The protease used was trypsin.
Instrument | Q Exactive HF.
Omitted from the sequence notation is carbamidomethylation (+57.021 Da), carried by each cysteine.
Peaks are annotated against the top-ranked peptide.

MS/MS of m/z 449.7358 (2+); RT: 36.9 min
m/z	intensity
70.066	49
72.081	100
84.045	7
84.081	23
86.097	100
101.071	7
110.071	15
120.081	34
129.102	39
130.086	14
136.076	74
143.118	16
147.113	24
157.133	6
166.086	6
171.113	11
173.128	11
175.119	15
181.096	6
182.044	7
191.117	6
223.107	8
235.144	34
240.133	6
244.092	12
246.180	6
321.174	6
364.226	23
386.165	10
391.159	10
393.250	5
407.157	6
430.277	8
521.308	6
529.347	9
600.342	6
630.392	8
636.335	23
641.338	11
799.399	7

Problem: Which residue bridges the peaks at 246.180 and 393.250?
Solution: The distance between the peaks is 147.070, which fits the residue mass of phenylalanine (F), 147.068.

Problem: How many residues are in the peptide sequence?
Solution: The peptide is 7 residues long.

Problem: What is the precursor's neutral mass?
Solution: Result 897.457 Da; calc: (m/z − 1.00728) × 2.

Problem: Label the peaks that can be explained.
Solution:
y(1) +K 147.11
y(2) +V 246.18
y(3) +F 393.25
y(4) +Q 521.31
y(5) +D 636.34
y(6) +Y 799.40
y(1)-18 129.10
y(1)-17 130.09
a(2) 235.14
internal DQ 244.09
internal DQF 391.16
internal YDQ 407.16
V immonium 72.08
Q-17 immonium 84.05
K-17 immonium 84.08
Q immonium 101.07
F immonium 120.08
Y immonium 136.08

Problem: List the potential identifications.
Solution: VYDQFVK - almost certain